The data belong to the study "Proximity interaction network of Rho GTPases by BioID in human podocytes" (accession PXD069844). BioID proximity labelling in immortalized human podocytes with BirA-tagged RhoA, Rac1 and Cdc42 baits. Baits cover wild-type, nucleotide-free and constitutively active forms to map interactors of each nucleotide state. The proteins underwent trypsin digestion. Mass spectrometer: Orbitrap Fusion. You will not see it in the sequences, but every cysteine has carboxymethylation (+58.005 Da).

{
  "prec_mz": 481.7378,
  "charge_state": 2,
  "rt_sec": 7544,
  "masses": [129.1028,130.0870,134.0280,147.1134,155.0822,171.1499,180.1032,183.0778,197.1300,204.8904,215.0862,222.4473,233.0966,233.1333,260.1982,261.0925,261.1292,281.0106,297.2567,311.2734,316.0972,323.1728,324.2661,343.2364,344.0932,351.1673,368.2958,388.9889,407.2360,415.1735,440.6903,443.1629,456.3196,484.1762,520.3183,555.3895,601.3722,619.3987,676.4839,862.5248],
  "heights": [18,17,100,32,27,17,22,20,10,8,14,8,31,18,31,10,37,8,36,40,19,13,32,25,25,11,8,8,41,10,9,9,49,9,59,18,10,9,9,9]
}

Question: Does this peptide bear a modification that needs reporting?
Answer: Affirmative: cyclisation to pyroglutamate on the N-terminus and oxidation on M6.

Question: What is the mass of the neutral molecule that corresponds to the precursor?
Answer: Take the m/z, subtract 1.00728, multiply what remains by 2, and you get 961.461 Da.

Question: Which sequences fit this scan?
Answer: [Gln->pyro-Glu]-QACVLM[Oxidation]IK
Match confidence: high

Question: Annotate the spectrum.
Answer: 129.1028 (y1-H2O) | 130.0870 (y1-NH3) | 147.1134 (y1) | 155.0822 (a2) | 183.0778 (b2) | 260.1982 (y2) | 316.0972 (a3) | 343.2364 (y3-CH4SO) | 344.0932 (b3) | 407.2360 (y3) | 443.1629 (b4) | 456.3196 (y4-CH4SO) | 520.3183 (y4) | 555.3895 (y5-CH4SO)

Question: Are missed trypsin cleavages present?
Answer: There are none.

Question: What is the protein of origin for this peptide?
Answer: Myosin-9 (MYH9, P35579), residues 738 to 745.

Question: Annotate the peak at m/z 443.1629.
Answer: What appears at m/z 443.1629 is b4, namely the first 4 residues (QACV), charge 1+.